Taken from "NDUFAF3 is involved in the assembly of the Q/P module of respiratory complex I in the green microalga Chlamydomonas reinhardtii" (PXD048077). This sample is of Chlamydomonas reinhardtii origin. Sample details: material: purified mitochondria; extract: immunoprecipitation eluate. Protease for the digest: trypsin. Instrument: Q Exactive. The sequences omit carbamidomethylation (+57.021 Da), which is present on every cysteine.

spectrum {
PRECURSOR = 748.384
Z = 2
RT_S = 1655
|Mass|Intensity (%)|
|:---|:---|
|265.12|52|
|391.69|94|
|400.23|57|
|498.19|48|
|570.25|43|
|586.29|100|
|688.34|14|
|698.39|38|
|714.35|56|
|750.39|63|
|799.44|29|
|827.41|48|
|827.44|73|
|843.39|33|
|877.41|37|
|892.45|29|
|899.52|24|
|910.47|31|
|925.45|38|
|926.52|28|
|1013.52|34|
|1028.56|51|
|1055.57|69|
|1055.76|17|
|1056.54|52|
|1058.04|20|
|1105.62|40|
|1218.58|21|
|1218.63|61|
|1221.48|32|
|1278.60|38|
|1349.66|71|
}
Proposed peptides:
* SINRDQLVEYMK	high, 99%
Molecular formula: C64H106N18O21S
Calculated monoisotopic mass: 1494.7501 Da
Matched intensity: 44%
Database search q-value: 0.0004
Protein match: mitochondrial processing peptidase (CHLRE_12g523850v5, A8J5P7)
Protein positions: 222-233
Species: Chlamydomonas reinhardtii
Neutral mass: 1494.753 Da
Assignments:
570.25 → y4+
586.29 → b5+
714.35 → b6+
799.44 → a7+
827.44 → b7+
892.45 → y7-H2O+
910.47 → y7+
926.52 → b8+
1055.57 → b9+
1218.63 → b10+
1278.60 → y10-NH3+
1349.66 → b11+